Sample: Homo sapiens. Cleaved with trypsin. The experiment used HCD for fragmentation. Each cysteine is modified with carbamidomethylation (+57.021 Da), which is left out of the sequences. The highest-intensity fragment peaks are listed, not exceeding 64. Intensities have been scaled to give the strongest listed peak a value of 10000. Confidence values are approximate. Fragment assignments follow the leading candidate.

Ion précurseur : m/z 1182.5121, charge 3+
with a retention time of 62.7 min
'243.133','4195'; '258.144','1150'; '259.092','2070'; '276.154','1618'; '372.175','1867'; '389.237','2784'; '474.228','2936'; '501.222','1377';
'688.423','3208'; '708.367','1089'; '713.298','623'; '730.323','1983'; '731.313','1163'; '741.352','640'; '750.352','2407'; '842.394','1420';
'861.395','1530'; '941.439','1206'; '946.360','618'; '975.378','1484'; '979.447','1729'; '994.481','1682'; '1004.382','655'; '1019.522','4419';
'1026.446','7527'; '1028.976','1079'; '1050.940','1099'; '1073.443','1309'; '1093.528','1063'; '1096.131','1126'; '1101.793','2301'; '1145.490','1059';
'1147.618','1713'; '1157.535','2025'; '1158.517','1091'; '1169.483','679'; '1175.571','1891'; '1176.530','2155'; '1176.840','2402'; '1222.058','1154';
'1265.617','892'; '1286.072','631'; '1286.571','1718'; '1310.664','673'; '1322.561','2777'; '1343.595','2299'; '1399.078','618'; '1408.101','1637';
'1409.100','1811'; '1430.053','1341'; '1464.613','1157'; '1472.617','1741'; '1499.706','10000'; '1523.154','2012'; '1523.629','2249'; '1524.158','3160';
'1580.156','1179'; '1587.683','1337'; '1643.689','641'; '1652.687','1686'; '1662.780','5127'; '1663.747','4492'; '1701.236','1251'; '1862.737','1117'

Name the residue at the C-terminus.
Residue: lysine (K).

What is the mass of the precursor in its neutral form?
Applying (m/z − 1.00728) × 3 yields 3544.514 Da.

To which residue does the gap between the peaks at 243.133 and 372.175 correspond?
Gap 129.042: glutamate (E), residue mass 129.043.

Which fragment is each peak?
  276.154 y2
  389.237 y3
  688.423 y6
  1019.522 y9
  1147.618 y10
  1310.664 y11
  842.394 y14++
  1286.072 y21++
  1343.595 y22++
  1408.101 y23++
  1472.617 y24++
  1523.154 y25++
  1587.683 y26++
  1101.793 y27+++
  243.133 b2
  372.175 b3
  501.222 b4
  731.313 b6
  975.378 b8
  1862.737 b15
  258.144 y2-H2O
  1643.689 y27-NH3++
  713.298 b6-H2O
  1176.840 parent-NH3+++
  1286.571 y21++ 13C

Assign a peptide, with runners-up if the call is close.
LEEETEEDEEEKEQDEDEYKSEDLSVLEK - 99%